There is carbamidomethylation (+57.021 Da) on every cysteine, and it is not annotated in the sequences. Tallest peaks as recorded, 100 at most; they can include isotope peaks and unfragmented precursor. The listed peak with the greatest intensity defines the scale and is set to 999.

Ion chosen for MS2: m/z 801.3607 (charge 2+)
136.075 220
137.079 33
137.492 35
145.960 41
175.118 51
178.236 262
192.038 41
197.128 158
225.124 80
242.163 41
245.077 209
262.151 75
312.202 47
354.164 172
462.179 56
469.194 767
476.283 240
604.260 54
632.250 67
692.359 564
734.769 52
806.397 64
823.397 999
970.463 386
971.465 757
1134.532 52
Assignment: [Gln->pyro-Glu]-QLEDYFMTDTISR
Conf.: 99%
Modified residues: cyclisation to pyroglutamate on the N-terminus
Chemical formula: C70H104N16O25S
Theoretical neutral mass: 1600.7079 Da
Precursor error: -0.7 ppm
Share of listed intensity explained: 74%
Residues the ladder does not order: Q1-L2, T8-D9, T10-I11
Assignments: y1 (175.118), y2 (262.151), y4 (476.283), y6 (692.359), y7 (823.397), y8 (970.463), b2 (225.124), b3 (354.164), b4 (469.194), b5 (632.250), a2 (197.128), a5 (604.260), int ED (245.077), imm Y (136.075), imm Y iso1 (137.079)

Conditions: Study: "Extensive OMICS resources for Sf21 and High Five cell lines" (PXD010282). Species listed for the study: Spodoptera frugiperda and Trichoplusia ni. The sample: strain: High Five; material: cells; extract: tryptic peptides, high pH reversed-phase prefractionated; method: MaxQuant Andromeda peak list, HCD FTMS. Proteins were digested with trypsin. These are deconvoluted peaks, so an ion of higher charge, the precursor included, can appear at its 1+ m/z.